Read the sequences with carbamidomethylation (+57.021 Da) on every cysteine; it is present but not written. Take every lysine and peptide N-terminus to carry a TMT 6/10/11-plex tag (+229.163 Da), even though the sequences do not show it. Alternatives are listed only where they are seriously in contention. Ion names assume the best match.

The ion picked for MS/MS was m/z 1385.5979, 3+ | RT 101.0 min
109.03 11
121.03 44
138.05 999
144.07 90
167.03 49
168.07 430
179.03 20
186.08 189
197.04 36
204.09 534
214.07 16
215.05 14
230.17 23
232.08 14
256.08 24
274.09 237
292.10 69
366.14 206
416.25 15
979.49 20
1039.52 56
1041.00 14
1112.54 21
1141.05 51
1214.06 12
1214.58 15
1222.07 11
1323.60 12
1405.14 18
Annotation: none made
Rank 1: not identified
Neutral mass: 4153.772 Da

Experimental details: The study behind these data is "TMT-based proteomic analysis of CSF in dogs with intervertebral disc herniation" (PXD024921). Taxonomy: Canis lupus familiaris. Sample details: material: cerebrospinal fluid; multiplexed groups: intervertebral disc herniation and healthy control, with pooled internal standard. The protein sample was treated with trypsin for digestion. Measurements were performed with Q Exactive Plus as the instrument.